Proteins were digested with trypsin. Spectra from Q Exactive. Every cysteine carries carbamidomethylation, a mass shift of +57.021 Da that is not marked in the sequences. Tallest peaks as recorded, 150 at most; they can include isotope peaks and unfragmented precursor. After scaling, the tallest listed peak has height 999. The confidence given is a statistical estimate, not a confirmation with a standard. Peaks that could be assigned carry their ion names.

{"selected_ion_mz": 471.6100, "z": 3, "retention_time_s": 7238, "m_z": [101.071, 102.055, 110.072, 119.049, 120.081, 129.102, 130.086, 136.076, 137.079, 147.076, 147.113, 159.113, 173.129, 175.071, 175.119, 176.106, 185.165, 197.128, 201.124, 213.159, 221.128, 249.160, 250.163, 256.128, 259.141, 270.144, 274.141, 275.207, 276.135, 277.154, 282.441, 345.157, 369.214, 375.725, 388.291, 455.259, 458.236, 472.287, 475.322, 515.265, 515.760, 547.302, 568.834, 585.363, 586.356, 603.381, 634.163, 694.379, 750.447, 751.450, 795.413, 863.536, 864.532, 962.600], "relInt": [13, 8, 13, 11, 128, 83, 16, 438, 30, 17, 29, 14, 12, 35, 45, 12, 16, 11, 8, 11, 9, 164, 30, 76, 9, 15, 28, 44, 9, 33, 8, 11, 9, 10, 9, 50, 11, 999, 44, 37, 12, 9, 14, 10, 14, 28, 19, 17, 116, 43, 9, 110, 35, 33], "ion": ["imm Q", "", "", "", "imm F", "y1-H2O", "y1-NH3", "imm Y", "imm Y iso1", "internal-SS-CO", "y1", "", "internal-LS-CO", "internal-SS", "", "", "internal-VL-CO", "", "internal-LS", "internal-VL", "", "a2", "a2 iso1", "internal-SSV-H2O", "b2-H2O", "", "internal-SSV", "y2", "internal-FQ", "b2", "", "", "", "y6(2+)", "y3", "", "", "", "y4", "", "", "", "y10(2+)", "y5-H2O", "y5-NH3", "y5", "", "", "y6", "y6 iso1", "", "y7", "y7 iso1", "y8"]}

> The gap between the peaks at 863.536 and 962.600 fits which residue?
Between the peaks lies a gap of 99.064, matching valine (V), for which the residue mass is 99.068.

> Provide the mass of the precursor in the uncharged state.
From (m/z − 1.00728) × 3 we get 1411.808 Da.

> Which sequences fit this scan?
{"YLSSVLFQSIKK": "99%"}

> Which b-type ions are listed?
b2.

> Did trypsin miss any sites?
The enzyme failed to cut after K11, giving a count of 1.

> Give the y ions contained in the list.
y1, y2, y3, y4, y5, y6, y7, y8 and y10.